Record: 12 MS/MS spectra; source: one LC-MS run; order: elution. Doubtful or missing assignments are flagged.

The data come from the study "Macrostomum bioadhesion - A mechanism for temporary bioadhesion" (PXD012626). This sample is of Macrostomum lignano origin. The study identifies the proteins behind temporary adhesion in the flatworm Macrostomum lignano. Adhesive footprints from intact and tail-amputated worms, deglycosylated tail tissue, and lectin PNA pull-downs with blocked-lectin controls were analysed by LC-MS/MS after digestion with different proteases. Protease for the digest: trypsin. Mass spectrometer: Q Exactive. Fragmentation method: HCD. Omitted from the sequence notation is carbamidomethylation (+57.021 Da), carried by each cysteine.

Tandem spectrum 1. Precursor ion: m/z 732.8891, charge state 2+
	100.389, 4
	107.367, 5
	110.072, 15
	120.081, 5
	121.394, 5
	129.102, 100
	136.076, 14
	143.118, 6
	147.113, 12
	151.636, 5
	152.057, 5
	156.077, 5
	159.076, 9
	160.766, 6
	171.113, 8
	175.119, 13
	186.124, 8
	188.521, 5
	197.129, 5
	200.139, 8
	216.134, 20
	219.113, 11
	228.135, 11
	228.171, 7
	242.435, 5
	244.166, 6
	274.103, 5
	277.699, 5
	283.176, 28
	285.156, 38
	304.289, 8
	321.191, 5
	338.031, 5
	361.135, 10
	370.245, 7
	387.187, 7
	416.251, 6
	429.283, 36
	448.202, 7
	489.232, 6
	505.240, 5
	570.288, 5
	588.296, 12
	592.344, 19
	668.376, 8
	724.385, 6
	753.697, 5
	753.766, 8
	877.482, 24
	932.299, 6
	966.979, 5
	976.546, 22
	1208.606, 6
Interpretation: ASDSKVGIDYPGKK (prob. 50%) or ASDSKVGLDYPGKK (prob. 50%)
Mass alone cannot separate the I and L versions.
Matched peaks for the first candidate: 129.102 = y1-H2O, 136.076 = Imm-Y, 147.113 = y1, 159.076 = b2, 274.103 = b3, 283.176 = int. PGK, 361.135 = b4, 429.283 = y4, 489.232 = b5, 570.288 = b6-H2O, 588.296 = b6, 592.344 = y5, 877.482 = y8, 976.546 = y9

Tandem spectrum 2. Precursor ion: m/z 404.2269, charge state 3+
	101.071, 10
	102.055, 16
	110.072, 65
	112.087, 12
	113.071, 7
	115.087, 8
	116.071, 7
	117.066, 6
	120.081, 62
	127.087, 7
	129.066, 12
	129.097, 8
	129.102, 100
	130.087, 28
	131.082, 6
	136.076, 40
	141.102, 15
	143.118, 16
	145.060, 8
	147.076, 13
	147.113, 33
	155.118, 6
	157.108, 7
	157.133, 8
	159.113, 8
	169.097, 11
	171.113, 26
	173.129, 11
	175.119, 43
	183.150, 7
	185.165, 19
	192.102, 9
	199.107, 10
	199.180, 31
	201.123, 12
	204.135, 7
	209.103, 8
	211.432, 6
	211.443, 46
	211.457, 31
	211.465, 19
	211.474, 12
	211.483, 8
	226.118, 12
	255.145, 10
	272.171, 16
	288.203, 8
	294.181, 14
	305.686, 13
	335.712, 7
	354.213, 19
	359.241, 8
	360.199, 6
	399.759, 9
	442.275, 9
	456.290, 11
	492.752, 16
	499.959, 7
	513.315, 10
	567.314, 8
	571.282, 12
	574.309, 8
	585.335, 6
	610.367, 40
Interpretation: ILSSDKTATFK (prob. 70%)
Matched peaks: 120.081 = Imm-F, 129.102 = y1-H2O, 130.087 = y1-NH3, 147.113 = y1, 199.180 = a2, 294.181 = y2, 492.752 = y9++, 567.314 = y5

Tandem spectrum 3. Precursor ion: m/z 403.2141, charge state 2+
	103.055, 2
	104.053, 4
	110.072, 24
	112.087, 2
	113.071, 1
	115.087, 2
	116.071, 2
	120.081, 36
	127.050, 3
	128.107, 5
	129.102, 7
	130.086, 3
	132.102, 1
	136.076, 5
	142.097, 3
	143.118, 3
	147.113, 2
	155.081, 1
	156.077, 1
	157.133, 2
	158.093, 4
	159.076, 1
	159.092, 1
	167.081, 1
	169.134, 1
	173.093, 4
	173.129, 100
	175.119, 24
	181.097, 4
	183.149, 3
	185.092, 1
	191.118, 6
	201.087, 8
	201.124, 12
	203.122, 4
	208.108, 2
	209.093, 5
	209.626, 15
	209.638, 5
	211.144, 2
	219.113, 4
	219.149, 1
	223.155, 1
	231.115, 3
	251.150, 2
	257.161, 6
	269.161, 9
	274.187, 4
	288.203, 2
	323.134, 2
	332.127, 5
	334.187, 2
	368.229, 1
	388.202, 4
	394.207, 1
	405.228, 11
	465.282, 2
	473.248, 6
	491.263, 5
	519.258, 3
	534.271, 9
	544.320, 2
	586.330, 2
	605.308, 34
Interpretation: SLAEMVR (prob. 85%)
Precursor mass error: -3.4 ppm
Matched peaks: 104.053 = Imm-M, 112.087 = Imm-R-NH3, 158.093 = y1-NH3, 173.093 = int. AE-CO, 173.129 = a2, 175.119 = y1, 201.087 = int. AE, 201.124 = b2, 203.122 = int. MV-CO, 231.115 = int. MV, 257.161 = y2-NH3, 274.187 = y2, 332.127 = int. AEM, 388.202 = y3-NH3, 394.207 = precursor-H2O++, 405.228 = y3, 534.271 = y4, 605.308 = y5

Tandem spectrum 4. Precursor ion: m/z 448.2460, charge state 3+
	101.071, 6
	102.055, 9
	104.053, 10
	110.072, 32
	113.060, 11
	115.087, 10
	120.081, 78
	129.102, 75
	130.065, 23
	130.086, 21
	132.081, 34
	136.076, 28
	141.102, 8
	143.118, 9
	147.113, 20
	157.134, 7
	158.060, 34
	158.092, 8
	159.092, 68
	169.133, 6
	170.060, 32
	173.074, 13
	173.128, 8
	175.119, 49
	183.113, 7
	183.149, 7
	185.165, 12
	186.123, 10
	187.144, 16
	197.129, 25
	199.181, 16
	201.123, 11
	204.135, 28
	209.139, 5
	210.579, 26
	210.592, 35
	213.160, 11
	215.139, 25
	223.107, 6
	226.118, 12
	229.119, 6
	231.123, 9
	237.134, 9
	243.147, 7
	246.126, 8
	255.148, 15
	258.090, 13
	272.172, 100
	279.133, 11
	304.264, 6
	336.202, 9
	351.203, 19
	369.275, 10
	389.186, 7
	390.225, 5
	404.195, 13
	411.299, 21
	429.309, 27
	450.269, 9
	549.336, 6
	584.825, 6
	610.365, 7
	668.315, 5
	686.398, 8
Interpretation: WLDNKHVVFGK (prob. 95%)
Precursor mass error: -2.4 ppm
Matched peaks: 110.072 = Imm-H, 120.081 = Imm-F, 129.102 = y1-H2O, 130.086 = y1-NH3, 147.113 = y1, 159.092 = Imm-W, 186.123 = y2-H2O, 204.135 = y2, 272.172 = a2, 336.202 = int. HVV, 351.203 = y3, 389.186 = b6-NH3++, 450.269 = y4, 549.336 = y5, 686.398 = y6

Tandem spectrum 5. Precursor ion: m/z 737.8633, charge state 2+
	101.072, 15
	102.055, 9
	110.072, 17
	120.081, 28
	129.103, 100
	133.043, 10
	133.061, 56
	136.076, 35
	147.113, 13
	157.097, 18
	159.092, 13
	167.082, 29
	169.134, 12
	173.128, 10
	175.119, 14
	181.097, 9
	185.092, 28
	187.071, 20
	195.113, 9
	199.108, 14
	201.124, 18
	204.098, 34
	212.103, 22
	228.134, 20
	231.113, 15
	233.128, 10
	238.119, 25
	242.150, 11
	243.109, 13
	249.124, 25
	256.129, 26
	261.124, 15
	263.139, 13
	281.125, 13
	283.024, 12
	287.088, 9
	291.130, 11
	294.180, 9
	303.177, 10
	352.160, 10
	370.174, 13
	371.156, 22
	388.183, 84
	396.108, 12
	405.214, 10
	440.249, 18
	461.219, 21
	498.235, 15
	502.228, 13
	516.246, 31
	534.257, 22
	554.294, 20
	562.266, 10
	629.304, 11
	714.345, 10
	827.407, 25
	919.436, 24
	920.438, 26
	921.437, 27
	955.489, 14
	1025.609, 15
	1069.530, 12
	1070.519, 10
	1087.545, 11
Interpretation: unknown

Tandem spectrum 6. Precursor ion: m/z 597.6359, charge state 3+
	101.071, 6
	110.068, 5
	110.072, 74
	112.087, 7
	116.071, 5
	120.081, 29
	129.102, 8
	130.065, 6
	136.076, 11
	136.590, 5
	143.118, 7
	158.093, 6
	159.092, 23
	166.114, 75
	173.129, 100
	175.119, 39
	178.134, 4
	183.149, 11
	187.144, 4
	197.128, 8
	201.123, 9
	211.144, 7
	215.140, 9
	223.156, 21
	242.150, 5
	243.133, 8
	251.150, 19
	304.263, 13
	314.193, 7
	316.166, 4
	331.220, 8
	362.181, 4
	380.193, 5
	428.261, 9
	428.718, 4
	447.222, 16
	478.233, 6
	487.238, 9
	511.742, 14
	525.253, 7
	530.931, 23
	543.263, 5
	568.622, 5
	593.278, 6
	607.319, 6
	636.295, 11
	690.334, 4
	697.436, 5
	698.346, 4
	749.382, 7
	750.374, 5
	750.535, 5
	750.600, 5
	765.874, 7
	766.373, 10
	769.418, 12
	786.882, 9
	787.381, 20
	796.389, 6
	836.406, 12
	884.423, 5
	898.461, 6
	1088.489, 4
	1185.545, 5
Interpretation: SLPLRSDEWFNDRR (prob. 80%)
Matched peaks: 112.087 = Imm-R-NH3, 120.081 = Imm-F, 158.093 = y1-NH3, 159.092 = Imm-W, 166.114 = y2++, 173.129 = a2, 175.119 = y1, 183.149 = int. LP-CO, 201.123 = b2, 211.144 = int. LP, 314.193 = y2-NH3, 331.220 = y2, 447.222 = y6++, 511.742 = y7++, 530.931 = y12+++, 543.263 = y4-NH3, 568.622 = y13+++, 690.334 = y5-NH3, 698.346 = int. PLRSDE, 769.418 = b7, 786.882 = y12-H2O++, 787.381 = y12-NH3++, 898.461 = b8
Probable second peptide in the scan: HLEINPDHSICGMLR [z=3] - 251.150 = b2, 380.193 = b3, 607.319 = b5, 636.295 = y5, 749.382 = y6, 836.406 = y7, 1088.489 = y9, 1185.545 = y10

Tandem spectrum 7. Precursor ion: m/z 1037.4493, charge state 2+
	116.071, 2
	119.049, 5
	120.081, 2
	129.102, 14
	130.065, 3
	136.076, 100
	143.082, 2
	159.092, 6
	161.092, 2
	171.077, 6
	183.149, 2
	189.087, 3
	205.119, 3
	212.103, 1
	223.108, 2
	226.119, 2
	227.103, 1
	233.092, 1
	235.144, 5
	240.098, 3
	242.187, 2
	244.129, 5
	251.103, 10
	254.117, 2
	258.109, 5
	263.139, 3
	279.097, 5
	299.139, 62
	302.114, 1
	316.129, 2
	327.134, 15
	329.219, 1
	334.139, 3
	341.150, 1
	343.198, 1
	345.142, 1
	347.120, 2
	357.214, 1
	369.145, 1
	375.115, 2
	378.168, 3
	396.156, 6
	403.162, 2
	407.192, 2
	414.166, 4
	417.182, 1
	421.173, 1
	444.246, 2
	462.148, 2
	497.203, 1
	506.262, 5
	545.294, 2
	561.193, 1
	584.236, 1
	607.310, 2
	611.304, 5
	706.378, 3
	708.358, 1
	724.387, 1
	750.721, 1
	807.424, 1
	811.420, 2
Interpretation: no confident match

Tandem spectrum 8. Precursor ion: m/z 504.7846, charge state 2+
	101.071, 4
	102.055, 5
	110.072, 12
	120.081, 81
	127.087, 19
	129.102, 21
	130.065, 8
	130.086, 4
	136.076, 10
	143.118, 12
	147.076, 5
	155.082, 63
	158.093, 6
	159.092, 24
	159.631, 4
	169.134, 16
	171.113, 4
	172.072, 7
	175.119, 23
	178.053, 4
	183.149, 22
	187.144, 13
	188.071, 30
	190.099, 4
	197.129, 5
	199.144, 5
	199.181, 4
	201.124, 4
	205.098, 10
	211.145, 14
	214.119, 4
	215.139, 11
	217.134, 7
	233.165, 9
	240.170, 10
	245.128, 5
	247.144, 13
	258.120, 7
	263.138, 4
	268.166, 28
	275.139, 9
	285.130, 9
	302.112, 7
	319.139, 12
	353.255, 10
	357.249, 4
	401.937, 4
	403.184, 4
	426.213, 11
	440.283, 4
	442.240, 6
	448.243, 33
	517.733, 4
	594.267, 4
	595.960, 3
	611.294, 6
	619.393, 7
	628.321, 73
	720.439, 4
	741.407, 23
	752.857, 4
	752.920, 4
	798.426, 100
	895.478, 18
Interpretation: unknown

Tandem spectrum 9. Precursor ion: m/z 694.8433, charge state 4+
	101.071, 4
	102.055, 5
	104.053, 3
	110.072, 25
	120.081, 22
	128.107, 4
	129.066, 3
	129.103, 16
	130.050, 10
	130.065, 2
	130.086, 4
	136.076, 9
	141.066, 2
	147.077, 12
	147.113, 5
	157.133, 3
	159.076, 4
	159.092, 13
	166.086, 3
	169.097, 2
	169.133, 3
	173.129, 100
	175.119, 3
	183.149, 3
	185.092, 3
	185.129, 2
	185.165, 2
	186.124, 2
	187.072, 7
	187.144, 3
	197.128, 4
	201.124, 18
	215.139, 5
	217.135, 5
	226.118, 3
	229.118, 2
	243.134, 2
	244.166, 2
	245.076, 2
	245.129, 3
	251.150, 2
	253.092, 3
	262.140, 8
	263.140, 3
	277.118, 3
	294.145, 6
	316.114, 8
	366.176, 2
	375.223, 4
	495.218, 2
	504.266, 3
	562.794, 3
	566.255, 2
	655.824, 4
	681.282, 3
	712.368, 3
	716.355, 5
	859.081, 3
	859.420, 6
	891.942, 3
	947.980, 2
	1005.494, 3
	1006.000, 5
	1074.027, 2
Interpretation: unidentified

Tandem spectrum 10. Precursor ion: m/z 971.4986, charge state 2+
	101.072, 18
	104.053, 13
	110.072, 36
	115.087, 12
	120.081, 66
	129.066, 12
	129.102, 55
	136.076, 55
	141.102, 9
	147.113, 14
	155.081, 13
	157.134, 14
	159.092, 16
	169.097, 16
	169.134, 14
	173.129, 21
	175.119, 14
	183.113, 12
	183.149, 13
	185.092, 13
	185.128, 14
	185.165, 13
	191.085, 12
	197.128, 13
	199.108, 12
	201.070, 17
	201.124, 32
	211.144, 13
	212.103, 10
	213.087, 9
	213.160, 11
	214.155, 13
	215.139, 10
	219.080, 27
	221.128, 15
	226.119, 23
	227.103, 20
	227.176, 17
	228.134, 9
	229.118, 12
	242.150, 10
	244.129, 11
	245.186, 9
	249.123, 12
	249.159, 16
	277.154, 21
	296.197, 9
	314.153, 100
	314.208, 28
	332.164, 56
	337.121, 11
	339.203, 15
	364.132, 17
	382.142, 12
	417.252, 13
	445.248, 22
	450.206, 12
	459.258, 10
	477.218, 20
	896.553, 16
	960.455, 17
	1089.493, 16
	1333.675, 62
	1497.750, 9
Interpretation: unassigned

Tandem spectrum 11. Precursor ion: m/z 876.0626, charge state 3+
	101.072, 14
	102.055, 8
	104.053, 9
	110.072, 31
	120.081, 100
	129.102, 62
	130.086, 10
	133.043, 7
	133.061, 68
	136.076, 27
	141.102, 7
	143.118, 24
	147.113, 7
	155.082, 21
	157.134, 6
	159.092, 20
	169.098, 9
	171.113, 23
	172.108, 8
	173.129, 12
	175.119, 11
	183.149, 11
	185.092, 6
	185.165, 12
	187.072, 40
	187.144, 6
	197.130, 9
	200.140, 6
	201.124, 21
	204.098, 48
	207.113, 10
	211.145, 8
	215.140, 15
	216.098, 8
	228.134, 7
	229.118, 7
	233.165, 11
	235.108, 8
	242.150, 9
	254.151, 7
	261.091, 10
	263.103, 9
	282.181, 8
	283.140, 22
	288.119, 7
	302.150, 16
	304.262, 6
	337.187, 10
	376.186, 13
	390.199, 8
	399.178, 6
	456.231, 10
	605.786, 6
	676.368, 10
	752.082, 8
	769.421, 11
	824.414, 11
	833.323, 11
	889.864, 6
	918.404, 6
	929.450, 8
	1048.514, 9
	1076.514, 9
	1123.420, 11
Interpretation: NFHYGETCGGPGQMEIFDLVAVAN (prob. 80%)
Matched peaks: 101.072 = Imm-Q, 102.055 = Imm-E, 104.053 = Imm-M, 110.072 = Imm-H, 120.081 = Imm-F, 133.043 = Imm-C(cam), 133.061 = y1, 136.076 = Imm-Y, 187.072 = y2-NH3, 204.098 = y2, 242.150 = int. AVA, 283.140 = int. PGQ, 288.119 = int. GET, 376.186 = int. IFD, 390.199 = int. EIF, 399.178 = b3, 833.323 = b15++, 889.864 = b16++, 1123.420 = b10

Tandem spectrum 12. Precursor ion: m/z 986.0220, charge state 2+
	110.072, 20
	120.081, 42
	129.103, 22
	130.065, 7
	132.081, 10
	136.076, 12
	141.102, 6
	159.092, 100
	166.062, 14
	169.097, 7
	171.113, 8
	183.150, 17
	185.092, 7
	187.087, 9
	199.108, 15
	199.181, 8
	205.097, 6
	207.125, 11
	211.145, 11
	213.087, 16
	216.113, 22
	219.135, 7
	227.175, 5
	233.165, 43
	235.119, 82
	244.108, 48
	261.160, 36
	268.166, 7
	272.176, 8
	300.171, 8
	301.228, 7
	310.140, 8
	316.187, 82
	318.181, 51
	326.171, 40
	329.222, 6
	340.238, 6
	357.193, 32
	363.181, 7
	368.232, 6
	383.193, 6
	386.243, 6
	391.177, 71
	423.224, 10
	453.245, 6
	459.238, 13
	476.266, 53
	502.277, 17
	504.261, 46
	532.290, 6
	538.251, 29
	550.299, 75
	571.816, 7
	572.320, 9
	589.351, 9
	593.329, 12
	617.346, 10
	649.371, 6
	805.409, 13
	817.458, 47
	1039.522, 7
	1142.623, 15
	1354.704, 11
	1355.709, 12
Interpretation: unassigned